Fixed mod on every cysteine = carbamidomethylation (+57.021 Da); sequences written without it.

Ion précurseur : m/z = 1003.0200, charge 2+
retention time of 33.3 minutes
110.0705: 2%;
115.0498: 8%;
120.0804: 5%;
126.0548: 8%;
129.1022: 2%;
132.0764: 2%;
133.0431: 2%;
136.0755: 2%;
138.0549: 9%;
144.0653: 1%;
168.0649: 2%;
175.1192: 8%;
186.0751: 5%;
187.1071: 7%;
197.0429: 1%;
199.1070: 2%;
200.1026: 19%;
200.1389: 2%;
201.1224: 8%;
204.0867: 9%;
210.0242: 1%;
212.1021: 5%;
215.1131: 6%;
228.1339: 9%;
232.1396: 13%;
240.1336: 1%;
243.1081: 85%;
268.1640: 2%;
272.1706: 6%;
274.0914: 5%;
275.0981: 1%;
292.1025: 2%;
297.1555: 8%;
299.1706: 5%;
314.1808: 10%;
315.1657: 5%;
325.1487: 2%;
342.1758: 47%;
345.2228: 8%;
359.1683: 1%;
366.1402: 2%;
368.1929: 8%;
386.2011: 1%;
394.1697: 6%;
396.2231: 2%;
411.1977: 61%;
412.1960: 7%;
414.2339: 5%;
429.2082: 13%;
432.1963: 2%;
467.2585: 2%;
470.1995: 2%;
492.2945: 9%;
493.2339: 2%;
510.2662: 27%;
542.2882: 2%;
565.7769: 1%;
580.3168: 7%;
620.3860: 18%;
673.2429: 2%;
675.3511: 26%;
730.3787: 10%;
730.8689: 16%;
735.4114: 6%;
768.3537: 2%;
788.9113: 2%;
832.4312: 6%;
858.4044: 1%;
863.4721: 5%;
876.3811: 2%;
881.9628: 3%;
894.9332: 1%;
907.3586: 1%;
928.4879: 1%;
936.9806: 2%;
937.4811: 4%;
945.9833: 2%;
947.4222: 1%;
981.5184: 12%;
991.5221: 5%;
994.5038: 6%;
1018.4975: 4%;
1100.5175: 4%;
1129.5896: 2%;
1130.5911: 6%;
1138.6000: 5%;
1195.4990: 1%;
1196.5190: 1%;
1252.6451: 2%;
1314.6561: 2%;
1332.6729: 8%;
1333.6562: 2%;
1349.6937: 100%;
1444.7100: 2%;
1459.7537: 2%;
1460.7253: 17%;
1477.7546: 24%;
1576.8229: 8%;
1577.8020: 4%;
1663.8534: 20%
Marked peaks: 115.0498 is b1, 120.0804 is Imm-F, 175.1192 is y1, 187.1071 is internal VS, 200.1389 is internal QV-CO, 212.1021 is internal PN, 215.1131 is a2, 228.1339 is internal QV, 232.1396 is y2, 243.1081 is b2, 297.1555 is internal QVS-H2O, 314.1808 is a3, 315.1657 is internal QVS, 325.1487 is b3-NH3, 342.1758 is b3, 345.2228 is y3, 359.1683 is internal PNF, 411.1977 is b4-H2O, 414.2339 is internal QVSV, 429.2082 is b4, 492.2945 is y4, 510.2662 is b5-H2O, 620.3860 is y5, 675.3511 is y11^2, 730.3787 is y12-H2O^2, 730.8689 is y12-NH3^2, 735.4114 is y6, 788.9113 is y13^2, 832.4312 is y14^2, 863.4721 is y7, 881.9628 is y15^2, 936.9806 is y16-H2O^2, 937.4811 is y16-NH3^2, 945.9833 is y16^2, 991.5221 is y8, 994.5038 is p-NH3^2, 1138.6000 is y9, 1252.6451 is y10, 1332.6729 is y11-NH3, 1349.6937 is y11, 1459.7537 is y12-H2O, 1460.7253 is y12-NH3, 1477.7546 is y12, 1576.8229 is y13, 1663.8534 is y14
Possible peptides:
  (+43.01)-AQVSVQPNFQQDKFLGR (near certain, 99%)
Mods: carbamylation on the N-terminus
Formula: C88H137N27O27
Intensity explained: 76%
Cleavages seen: 16 of 16
Protein match: Prostaglandin-H2 D-isomerase (PTGDS, P41222)
Species: Homo sapiens
Residues the ladder does not order: none

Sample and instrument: The sample material stems from Homo sapiens. Conditions of this sample: material: urine; clinical group: healthy; extract: protein fraction (ultrafiltration retentate, digested); fraction: fraction 3-5; method: LC-MS/MS, Q Exactive. How were the ions fragmented? By HCD.